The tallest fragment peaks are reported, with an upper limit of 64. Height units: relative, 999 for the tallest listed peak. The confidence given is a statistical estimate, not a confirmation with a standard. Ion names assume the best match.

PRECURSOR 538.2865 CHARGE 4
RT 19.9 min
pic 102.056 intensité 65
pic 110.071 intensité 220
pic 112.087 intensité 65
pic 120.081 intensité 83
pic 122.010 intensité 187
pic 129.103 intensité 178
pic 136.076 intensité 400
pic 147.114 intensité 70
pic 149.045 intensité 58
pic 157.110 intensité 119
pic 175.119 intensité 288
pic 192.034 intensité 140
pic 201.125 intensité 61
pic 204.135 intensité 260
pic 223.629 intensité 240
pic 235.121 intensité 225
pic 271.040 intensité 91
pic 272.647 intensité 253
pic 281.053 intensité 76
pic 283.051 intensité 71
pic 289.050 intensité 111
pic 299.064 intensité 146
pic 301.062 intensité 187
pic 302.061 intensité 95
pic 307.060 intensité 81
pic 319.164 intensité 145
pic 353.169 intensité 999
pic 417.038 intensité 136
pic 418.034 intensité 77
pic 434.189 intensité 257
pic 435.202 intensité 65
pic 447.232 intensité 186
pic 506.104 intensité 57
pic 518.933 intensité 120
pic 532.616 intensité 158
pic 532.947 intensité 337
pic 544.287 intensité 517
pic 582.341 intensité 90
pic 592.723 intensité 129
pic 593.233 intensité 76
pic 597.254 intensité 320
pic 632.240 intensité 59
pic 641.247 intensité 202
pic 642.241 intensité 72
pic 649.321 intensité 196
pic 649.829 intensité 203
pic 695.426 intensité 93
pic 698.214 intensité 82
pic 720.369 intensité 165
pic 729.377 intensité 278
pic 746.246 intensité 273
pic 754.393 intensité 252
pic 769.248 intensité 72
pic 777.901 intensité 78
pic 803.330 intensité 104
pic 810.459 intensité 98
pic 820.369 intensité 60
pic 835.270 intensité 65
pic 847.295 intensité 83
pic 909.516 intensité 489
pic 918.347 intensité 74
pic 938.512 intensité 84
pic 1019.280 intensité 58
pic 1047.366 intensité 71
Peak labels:
ion	m/z
y1	175.119
y4	447.232
y5	544.287
y5^2+	272.647
b11^2+	649.321
b13^2+	754.393
y1-18	157.110
immonium E	102.056
immonium R-17	112.087
Possible identities: {"REDDKPKEEVAPLVPSANR": "90%"}
Modified residues: none
Molecular formula: C91H152N28O32
Mass error: +1.9 ppm
Share of listed intensity explained: 18%
Bond coverage: 5 of 18
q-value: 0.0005
Protein: Eukaryotic initiation factor 4F subunit p150 (TIF4631, P39935)
Residues: 560-578

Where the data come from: Species sampled: Saccharomyces cerevisiae. The sample: material: mitochondria; method: Orbitrap Exploris 480, DDA positive mode. enzyme=trypsin.